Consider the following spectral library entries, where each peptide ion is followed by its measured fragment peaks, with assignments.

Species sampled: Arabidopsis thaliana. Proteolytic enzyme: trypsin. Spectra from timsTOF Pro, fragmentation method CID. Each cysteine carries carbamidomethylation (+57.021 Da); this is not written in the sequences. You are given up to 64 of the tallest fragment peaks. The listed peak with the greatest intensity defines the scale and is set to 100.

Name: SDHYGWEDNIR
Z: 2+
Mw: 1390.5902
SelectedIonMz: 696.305
ms2:
- [278.126, 2]
- [297.140, 2]
- [301.147, 1]
- [322.117, 3, "b3-H2O"]
- [340.133, 8, "b3"]
- [343.176, 2]
- [402.244, 5, "y3"]
- [426.198, 2]
- [467.709, 1]
- [475.203, 6, "a4"]
- [475.227, 2]
- [485.185, 2, "b4-H2O"]
- [487.261, 2]
- [503.195, 9, "b4"]
- [506.208, 2]
- [518.193, 1]
- [542.211, 1, "b5-H2O"]
- [557.801, 1]
- [560.209, 2, "b5"]
- [561.226, 2]
- [566.738, 2]
- [580.273, 1]
- [586.779, 1, "y9-NH3(2+)"]
- [595.278, 13, "y9(2+)"]
- [615.677, 1]
- [616.758, 1]
- [646.328, 4, "y5"]
- [647.789, 3]
- [652.790, 2, "y10(2+)"]
- [657.293, 1]
- [670.509, 2]
- [675.806, 2]
- [679.326, 1]
- [680.283, 2]
- [687.784, 2, "precursor-NH3(2+)"]
- [688.336, 2]
- [717.441, 2]
- [719.349, 2]
- [744.300, 1]
- [746.299, 2, "b6"]
- [780.412, 1]
- [832.389, 5, "y6"]
- [832.412, 11]
- [837.403, 2]
- [871.426, 2, "y7-H2O"]
- [875.346, 3, "b7"]
- [878.961, 3]
- [889.395, 3]
- [889.429, 28, "y7"]
- [890.468, 2]
- [897.753, 3]
- [901.995, 1]
- [908.123, 2]
- [911.981, 2]
- [924.853, 2]
- [933.435, 2]
- [940.112, 2]
- [1052.497, 14, "y8"]
- [1053.471, 3]
- [1055.499, 2]
- [1190.562, 17]
- [1200.550, 4]
- [1373.613, 9]
- [1391.616, 100, "precursor"]
Confidence: almost certain

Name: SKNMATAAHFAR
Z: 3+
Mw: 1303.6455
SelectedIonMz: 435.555
ms2:
- [244.166, 35]
- [246.096, 16]
- [254.178, 7]
- [265.653, 25]
- [271.143, 15]
- [272.175, 24]
- [284.126, 30]
- [285.184, 23]
- [292.119, 19]
- [297.234, 18]
- [330.180, 37, "b3"]
- [331.200, 12]
- [336.685, 36, "y6(2+)"]
- [350.176, 30]
- [368.685, 22]
- [385.173, 16]
- [387.212, 21, "y7(2+)"]
- [393.228, 100, "y3"]
- [393.245, 18]
- [395.969, 9]
- [415.228, 32]
- [437.237, 41]
- [456.299, 9]
- [462.238, 23]
- [473.327, 36]
- [484.275, 13]
- [500.269, 21]
- [526.782, 19]
- [530.286, 63, "y4"]
- [532.223, 18]
- [532.267, 23, "b5"]
- [538.215, 10]
- [545.264, 17, "y10(2+)"]
- [566.367, 29]
- [568.354, 38]
- [577.318, 8]
- [580.296, 16]
- [583.262, 8]
- [592.349, 25]
- [598.172, 16]
- [598.409, 23]
- [601.293, 19]
- [601.336, 66, "y5"]
- [607.312, 10]
- [615.366, 9]
- [616.296, 16]
- [627.263, 29]
- [628.354, 12]
- [640.393, 19]
- [672.353, 13, "y6"]
- [672.382, 15]
- [674.365, 9]
- [695.568, 22]
- [707.335, 12]
- [726.406, 9]
- [752.472, 17]
- [773.425, 32, "y7"]
- [773.453, 31]
- [775.409, 21]
- [784.390, 9]
- [833.453, 10]
- [844.457, 29, "y8"]
- [844.501, 54]
- [986.465, 9]
Confidence: almost certain

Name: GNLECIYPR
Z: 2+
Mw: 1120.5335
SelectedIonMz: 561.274
ms2:
- [240.138, 7]
- [286.149, 7]
- [296.144, 7]
- [360.189, 10]
- [373.694, 12]
- [378.714, 8]
- [418.221, 6, "y3-NH3"]
- [422.244, 6]
- [422.741, 9]
- [435.236, 38, "y3"]
- [446.207, 6]
- [447.194, 9]
- [447.218, 11]
- [449.182, 6]
- [451.759, 6]
- [461.770, 8]
- [463.735, 8]
- [466.289, 16]
- [476.756, 9]
- [488.712, 8]
- [495.264, 9]
- [499.271, 7]
- [502.764, 15]
- [509.287, 6]
- [514.280, 12]
- [527.235, 8]
- [530.264, 10]
- [535.292, 8]
- [536.767, 9]
- [543.781, 8]
- [548.329, 19, "y4"]
- [552.299, 8]
- [552.762, 8, "precursor-NH3(2+)"]
- [553.778, 6]
- [557.211, 9, "b5-NH3"]
- [574.268, 9]
- [585.294, 8]
- [616.296, 7]
- [642.396, 6]
- [652.276, 7]
- [659.291, 6]
- [670.302, 9, "b6-NH3"]
- [687.324, 13, "b6"]
- [691.341, 8, "y5-NH3"]
- [708.362, 100, "y5"]
- [708.401, 23]
- [734.372, 6]
- [774.322, 13]
- [778.389, 7]
- [811.453, 9]
- [820.397, 12]
- [837.405, 79, "y6"]
- [847.402, 12]
- [853.396, 6]
- [880.441, 8]
- [894.511, 8]
- [895.483, 16]
- [918.466, 10]
- [919.479, 13]
- [942.462, 7]
- [950.488, 32, "y7"]
- [989.508, 15]
- [1102.595, 7]
- [1120.629, 37]
Confidence: almost certain

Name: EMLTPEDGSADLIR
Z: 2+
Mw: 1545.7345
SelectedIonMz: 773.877
ms2:
- [261.091, 7, "b2"]
- [263.098, 3]
- [326.176, 3]
- [328.173, 3]
- [340.154, 3]
- [344.133, 4]
- [346.181, 3, "a3"]
- [356.163, 4, "b3-H2O"]
- [356.177, 4]
- [369.064, 3]
- [374.175, 9, "b3"]
- [374.201, 3]
- [401.288, 5, "y3"]
- [401.298, 3]
- [429.226, 3]
- [447.258, 4]
- [457.215, 18, "b4-H2O"]
- [459.220, 3]
- [475.228, 16, "b4"]
- [537.288, 5]
- [572.822, 3]
- [573.318, 7]
- [582.324, 4]
- [587.318, 3]
- [590.773, 3]
- [595.308, 6]
- [597.795, 2]
- [599.747, 3]
- [600.300, 3]
- [616.233, 3]
- [616.813, 4]
- [624.377, 3]
- [641.261, 3]
- [652.844, 3]
- [654.376, 3]
- [678.353, 3]
- [692.885, 4]
- [705.861, 3]
- [731.416, 10, "y7"]
- [743.879, 3]
- [756.376, 4]
- [764.325, 3]
- [765.376, 3, "precursor-NH3(2+)"]
- [765.401, 5]
- [765.960, 3]
- [767.597, 3]
- [771.467, 3]
- [792.371, 3]
- [846.429, 4, "y8"]
- [846.473, 4]
- [850.447, 3]
- [923.499, 3]
- [926.371, 3]
- [975.488, 6, "y9"]
- [1031.514, 4]
- [1058.508, 3]
- [1072.543, 100, "y10"]
- [1084.643, 3]
- [1173.583, 9, "y11"]
- [1173.592, 16]
- [1213.599, 4]
- [1528.841, 7]
- [1544.830, 92]
- [1545.762, 12]
Confidence: almost certain